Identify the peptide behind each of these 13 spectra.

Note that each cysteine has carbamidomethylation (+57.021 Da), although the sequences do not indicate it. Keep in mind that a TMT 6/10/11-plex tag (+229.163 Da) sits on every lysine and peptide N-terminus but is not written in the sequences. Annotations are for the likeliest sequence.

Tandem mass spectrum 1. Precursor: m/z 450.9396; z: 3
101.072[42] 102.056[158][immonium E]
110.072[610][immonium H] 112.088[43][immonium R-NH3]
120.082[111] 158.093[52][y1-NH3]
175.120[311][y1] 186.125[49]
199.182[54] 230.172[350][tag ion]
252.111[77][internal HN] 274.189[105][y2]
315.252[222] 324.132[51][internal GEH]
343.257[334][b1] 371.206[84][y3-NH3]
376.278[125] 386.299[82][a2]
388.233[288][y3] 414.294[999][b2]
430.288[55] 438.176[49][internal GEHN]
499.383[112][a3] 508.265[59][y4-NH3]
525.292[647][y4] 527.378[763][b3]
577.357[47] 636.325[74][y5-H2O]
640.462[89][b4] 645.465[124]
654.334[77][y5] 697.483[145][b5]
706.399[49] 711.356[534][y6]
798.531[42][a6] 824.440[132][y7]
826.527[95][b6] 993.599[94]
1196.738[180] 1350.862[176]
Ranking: {"LALLGEHNVR": "99%"}
Modifications: only the fixed ones
Species: Cupriavidus necator

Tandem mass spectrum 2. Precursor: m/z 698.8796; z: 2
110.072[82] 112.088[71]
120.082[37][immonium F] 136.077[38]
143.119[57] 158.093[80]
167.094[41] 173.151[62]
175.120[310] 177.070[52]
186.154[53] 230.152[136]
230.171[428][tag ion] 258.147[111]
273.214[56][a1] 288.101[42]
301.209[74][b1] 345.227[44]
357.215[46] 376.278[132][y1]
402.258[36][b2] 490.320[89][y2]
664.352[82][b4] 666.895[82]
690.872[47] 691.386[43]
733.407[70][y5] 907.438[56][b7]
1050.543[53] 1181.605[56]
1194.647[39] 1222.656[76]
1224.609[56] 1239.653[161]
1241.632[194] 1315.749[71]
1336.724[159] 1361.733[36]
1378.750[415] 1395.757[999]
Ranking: {"ATFDGADNK": "90%"}
Modifications: only the fixed ones
Species: Cupriavidus necator

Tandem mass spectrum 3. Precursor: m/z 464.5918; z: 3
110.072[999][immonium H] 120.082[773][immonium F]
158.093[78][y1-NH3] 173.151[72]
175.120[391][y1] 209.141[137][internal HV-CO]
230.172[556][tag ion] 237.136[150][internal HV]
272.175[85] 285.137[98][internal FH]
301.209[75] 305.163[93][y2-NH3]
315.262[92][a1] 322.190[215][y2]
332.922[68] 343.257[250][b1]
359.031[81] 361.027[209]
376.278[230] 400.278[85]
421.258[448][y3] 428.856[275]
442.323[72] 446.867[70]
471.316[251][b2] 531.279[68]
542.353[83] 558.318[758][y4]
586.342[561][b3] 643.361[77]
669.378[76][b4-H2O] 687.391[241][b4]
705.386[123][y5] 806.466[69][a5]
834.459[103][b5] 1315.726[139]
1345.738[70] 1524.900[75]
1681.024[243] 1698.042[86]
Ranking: {"LQDTFHVFR": "99%"}
Modifications: only the fixed ones
Species: Cupriavidus necator

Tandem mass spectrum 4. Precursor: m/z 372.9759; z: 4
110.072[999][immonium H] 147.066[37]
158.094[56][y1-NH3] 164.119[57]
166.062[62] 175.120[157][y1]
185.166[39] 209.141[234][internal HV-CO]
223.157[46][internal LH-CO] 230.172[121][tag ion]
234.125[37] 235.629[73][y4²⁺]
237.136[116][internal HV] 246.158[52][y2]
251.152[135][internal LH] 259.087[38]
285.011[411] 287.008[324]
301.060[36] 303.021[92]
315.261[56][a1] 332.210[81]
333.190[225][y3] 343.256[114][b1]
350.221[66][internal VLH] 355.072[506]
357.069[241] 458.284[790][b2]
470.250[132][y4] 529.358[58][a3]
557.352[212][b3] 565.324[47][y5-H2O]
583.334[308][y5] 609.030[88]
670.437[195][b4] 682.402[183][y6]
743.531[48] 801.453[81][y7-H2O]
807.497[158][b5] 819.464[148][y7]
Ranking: {"IDVLHVLHSAR": "99%"}
Modifications: only the fixed ones
Species: Cupriavidus necator

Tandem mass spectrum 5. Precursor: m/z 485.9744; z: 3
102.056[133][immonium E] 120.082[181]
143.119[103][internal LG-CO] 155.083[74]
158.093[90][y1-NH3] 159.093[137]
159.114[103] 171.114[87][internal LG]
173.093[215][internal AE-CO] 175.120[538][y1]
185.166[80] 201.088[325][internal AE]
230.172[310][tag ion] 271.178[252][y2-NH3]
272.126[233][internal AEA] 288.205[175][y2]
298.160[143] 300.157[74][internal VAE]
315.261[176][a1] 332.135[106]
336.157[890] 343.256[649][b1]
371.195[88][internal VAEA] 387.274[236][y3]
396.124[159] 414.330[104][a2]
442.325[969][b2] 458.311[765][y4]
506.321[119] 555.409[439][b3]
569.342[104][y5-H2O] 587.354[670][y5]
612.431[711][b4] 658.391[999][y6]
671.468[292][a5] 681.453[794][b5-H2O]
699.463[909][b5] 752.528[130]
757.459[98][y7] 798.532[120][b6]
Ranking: {"LVLGSVAEAVIR": "99%"}
Modifications: only the fixed ones
Species: Cupriavidus necator

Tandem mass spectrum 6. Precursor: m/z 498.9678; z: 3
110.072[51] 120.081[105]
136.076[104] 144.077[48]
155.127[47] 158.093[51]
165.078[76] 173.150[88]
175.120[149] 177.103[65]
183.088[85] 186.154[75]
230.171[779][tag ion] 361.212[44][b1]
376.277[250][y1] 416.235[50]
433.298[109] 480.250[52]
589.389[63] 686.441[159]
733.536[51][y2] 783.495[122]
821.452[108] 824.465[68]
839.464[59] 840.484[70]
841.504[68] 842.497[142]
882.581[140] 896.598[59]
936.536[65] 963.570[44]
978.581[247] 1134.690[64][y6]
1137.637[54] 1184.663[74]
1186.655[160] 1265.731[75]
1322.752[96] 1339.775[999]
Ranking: {"MNTGEKK": "90%"}
Modifications: only the fixed ones

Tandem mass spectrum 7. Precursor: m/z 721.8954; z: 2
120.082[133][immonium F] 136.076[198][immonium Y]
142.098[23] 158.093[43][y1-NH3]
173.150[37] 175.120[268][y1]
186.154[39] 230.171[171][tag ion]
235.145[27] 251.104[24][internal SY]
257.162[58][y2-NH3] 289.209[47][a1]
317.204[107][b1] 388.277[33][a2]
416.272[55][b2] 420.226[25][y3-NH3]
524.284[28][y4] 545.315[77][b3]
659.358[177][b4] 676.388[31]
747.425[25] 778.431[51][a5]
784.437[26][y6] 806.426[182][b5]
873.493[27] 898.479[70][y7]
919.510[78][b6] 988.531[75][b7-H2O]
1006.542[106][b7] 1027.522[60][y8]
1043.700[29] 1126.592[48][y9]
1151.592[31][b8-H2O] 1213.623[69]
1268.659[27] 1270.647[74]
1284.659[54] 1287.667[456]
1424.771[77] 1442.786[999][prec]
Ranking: {"SVENFLSYVR": "99%"}
Modifications: only the fixed ones
Species: Cupriavidus necator

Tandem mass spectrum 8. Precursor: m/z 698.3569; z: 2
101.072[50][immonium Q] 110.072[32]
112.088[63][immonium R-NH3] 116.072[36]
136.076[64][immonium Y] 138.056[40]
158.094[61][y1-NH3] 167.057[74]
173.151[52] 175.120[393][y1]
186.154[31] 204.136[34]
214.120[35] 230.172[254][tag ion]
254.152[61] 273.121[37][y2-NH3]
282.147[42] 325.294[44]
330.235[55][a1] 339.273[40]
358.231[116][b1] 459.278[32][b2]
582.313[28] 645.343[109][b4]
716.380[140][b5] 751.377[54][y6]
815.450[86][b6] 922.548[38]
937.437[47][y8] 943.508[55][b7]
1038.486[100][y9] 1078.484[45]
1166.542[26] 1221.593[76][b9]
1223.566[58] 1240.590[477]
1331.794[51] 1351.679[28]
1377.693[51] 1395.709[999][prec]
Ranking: {"QTGEAVQYDR": "99%"}
Modifications: only the fixed ones
Species: Cupriavidus necator

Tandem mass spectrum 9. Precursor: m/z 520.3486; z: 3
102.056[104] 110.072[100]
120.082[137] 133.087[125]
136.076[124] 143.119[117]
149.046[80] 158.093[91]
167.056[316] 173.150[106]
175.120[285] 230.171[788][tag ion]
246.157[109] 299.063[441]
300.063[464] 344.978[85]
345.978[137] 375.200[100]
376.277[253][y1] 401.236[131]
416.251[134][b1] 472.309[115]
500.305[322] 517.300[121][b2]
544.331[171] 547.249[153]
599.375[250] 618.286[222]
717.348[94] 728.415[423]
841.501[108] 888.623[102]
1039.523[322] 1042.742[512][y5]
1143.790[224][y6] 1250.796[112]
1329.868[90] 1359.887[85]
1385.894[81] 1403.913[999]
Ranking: {"WTPVIKK": "90%"}
Modifications: only the fixed ones
Species: Cupriavidus necator

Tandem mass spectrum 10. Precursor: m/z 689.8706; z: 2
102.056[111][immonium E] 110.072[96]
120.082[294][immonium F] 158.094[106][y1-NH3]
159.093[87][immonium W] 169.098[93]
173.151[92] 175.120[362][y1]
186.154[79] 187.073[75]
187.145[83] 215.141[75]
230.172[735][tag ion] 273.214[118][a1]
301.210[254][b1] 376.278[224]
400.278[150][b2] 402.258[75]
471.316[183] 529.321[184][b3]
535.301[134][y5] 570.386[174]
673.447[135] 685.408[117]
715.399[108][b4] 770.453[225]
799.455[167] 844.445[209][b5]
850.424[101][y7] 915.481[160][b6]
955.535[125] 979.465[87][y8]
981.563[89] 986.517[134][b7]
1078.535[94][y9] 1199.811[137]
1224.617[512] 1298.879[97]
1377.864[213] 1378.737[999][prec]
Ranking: {"AVEWEAAFAR": "99%"}
Modifications: only the fixed ones
Species: Cupriavidus necator

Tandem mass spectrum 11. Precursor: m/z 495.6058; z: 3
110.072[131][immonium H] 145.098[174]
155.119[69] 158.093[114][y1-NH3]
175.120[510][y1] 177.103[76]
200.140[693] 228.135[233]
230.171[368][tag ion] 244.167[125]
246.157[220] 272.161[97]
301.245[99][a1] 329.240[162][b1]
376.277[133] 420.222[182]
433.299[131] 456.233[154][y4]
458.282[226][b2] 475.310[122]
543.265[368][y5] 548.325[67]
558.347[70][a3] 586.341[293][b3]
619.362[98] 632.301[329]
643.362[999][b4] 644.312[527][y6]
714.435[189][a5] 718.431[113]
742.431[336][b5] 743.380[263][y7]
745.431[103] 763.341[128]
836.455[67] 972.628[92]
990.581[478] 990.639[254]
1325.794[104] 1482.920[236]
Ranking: {"VEQGVVTSGSHR": "99%"}
Modifications: only the fixed ones
Species: Cupriavidus necator

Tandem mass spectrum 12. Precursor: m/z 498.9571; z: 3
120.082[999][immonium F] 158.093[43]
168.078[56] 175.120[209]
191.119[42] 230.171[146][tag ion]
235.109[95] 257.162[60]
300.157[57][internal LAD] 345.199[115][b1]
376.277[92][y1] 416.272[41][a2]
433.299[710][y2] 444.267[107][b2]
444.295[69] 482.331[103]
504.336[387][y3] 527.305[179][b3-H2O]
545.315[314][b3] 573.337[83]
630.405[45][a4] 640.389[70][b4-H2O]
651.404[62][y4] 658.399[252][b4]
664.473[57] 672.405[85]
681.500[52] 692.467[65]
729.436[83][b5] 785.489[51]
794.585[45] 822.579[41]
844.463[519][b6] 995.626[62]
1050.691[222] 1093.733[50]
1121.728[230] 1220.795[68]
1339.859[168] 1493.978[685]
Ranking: {"DVTLADFAGK": "99%"}
Modifications: only the fixed ones
Species: Cupriavidus necator

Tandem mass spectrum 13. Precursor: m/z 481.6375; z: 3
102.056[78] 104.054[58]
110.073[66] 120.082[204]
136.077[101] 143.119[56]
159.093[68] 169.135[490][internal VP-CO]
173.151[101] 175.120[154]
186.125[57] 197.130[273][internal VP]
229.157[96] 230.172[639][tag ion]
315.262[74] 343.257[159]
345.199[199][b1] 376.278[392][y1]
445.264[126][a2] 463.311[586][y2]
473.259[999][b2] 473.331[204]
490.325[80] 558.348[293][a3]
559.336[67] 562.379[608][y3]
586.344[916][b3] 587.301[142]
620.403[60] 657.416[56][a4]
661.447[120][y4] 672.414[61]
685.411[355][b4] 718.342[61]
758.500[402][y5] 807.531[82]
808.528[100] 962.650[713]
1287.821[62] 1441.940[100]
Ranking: {"DQIVPVVSK": "99%"}
Modifications: only the fixed ones
Species: Cupriavidus necator

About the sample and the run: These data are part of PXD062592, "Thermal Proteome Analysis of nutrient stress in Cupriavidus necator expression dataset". This one is from Cupriavidus necator H16. For digestion, trypsin was used. What were the spectra measured on? Q Exactive. Fragment peaks have been charge-reduced to 1+ wherever their charge could be determined.